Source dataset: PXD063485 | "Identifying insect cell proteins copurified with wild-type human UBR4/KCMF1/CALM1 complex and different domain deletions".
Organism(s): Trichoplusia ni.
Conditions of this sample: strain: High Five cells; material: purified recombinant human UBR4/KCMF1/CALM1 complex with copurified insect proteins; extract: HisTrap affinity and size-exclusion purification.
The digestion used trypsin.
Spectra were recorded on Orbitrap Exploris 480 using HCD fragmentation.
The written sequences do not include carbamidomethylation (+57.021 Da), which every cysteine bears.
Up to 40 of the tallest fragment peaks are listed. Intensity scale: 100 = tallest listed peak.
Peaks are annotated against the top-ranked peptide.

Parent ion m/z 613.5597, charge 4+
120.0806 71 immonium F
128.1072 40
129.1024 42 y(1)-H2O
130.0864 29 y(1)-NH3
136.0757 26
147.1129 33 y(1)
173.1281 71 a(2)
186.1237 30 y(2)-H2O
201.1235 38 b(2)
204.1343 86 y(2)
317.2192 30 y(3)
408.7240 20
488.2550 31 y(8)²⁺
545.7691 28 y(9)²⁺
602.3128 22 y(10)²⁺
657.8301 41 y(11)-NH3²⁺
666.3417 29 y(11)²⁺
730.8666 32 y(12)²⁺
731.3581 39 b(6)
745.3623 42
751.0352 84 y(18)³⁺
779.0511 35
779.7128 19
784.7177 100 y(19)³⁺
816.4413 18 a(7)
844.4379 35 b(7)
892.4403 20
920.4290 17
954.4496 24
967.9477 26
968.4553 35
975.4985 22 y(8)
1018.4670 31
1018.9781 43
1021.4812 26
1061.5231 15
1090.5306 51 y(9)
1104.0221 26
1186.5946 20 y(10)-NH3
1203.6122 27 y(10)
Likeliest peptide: VTNERMLFEQIDNMRQEIGK (confidence 0.99)
Modifications: none
Error: +2.1 ppm
Backbone bonds with an ion: 12 of 19
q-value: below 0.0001
Source protein: Nucleoprotein TPR (LOC113495827, A0A7E5VQQ7)
Protein positions: 703-722
Organism: Trichoplusia ni
Order not shown by the fragments: N3-M6, N13-E17